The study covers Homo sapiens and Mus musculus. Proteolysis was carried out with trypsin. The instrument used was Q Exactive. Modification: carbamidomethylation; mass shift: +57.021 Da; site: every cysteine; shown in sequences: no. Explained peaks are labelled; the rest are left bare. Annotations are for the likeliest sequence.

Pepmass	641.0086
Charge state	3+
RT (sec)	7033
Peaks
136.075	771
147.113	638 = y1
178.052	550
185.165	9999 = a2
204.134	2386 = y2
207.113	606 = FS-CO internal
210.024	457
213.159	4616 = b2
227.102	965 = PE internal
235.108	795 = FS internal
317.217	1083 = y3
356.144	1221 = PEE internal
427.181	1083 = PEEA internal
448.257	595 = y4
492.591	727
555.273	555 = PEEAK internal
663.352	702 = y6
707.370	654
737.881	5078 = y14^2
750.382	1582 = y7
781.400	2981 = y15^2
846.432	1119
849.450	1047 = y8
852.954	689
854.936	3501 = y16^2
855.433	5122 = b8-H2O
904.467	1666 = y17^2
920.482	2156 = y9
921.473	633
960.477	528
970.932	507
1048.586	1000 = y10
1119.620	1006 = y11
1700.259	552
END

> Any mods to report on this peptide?
None to report.

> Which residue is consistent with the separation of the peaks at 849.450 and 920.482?
The difference is 71.032, which corresponds to alanine (A), residue mass 71.037.

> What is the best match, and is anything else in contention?
#1 IVFSPEEAKAVSSQMIGK (secure, 99%)

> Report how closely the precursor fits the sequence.
Calculated m/z: 641.0082; error: +0.7 ppm.